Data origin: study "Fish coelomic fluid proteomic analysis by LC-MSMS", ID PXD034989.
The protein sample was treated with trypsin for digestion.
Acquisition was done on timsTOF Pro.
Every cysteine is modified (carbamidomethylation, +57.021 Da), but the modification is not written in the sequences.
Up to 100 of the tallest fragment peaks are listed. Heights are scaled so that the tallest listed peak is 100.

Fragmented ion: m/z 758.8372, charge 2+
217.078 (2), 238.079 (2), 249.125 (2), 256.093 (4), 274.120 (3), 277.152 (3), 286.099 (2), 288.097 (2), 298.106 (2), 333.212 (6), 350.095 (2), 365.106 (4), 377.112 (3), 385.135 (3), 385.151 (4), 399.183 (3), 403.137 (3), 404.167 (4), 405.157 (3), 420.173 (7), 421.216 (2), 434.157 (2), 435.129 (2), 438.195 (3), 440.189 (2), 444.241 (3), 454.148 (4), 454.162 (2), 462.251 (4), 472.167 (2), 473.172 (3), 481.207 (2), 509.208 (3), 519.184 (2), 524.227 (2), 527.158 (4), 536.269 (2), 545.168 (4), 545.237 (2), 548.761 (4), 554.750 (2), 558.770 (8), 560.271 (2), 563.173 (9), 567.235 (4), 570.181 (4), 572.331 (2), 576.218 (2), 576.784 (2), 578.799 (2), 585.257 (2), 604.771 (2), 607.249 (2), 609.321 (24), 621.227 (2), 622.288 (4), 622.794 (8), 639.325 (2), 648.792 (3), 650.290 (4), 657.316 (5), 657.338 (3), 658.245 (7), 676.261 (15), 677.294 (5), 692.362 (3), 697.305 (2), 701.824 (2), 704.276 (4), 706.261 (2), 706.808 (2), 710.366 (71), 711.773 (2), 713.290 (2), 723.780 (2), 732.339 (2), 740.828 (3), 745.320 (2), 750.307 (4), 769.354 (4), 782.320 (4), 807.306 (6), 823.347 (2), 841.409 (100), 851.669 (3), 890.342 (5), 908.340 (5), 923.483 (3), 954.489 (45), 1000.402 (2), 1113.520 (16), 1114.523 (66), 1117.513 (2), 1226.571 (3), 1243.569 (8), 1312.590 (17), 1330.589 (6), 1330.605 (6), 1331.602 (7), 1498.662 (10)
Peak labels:
m/z 333.21: y3 +SVK
m/z 462.25: y4 +E
m/z 609.32: y5 +F
m/z 710.37: y6 +T
m/z 841.41: y7 +M
m/z 421.22: y7²⁺
m/z 954.49: y8 +L
m/z 1114.52: y9 +C
m/z 1243.57: y10 +E
m/z 622.29: y10²⁺
m/z 1330.61: y11 +S
m/z 563.17: b5
m/z 676.26: b6 +L
m/z 807.31: b7 +M
m/z 908.34: b8 +T
m/z 444.24: y4-H2O
m/z 692.36: y6-H2O
m/z 548.76: y9-H2O²⁺
m/z 1312.59: y11-H2O
m/z 256.09: b3-H2O
m/z 385.14: b4-H2O
m/z 545.17: b5-H2O
m/z 658.25: b6-H2O
m/z 890.34: b8-H2O
m/z 249.13: int. TF
m/z 274.12: int. CL
m/z 377.11: int. SEC
m/z 509.21: int. MTFE
m/z 1331.60: y11 iso1
Potential peptides: {"DASECLMTFESVK": "99%"}
Modified residues: only the fixed ones
Monoisotopic mass: 1515.6585 Da
Matched intensity: 66%